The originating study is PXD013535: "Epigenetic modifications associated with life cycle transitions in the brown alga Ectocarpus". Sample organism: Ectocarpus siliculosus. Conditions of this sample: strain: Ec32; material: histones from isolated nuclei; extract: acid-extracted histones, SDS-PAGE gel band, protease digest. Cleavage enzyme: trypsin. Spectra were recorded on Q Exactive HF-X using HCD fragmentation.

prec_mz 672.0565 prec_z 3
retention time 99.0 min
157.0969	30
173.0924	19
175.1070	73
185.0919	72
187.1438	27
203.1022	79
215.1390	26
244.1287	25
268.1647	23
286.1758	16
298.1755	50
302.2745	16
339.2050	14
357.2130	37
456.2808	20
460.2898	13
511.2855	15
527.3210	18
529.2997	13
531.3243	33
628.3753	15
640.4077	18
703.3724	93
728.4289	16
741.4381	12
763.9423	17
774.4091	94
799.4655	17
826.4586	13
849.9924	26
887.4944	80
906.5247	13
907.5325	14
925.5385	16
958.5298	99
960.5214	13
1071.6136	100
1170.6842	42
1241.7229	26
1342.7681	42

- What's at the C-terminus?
  Lysine, K.

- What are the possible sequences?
  TTLTAAITAVLALAGDANAKK (0.99)

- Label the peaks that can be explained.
  int. TA = 173.09, a2 = 175.11, b2-H2O = 185.09, int. TL-CO = 187.14, b2 = 203.10, int. TL = 215.14, int. TAA = 244.13, int. LTA-H2O = 268.16, int. LTA = 286.18, b3-H2O = 298.18, int. LTAA = 357.21, y4 = 460.29, y5 = 531.32, y7 = 703.37, y15++ = 728.43, y16++ = 763.94, y8 = 774.41, y17++ = 799.47, b9-H2O = 826.46, y18++ = 849.99, y9 = 887.49, y19++ = 906.52, b10-H2O = 925.54, y10 = 958.53, y11 = 1071.61, y12 = 1170.68, y13 = 1241.72, y14 = 1342.77

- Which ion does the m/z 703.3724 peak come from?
  The identity of the m/z 703.3724 peak is y7: the last 7 residues (GDANAKK), charge 1+.

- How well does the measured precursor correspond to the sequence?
  The deviation from the calculated m/z of 672.0563 is +0.3 ppm.

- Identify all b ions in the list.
  b2.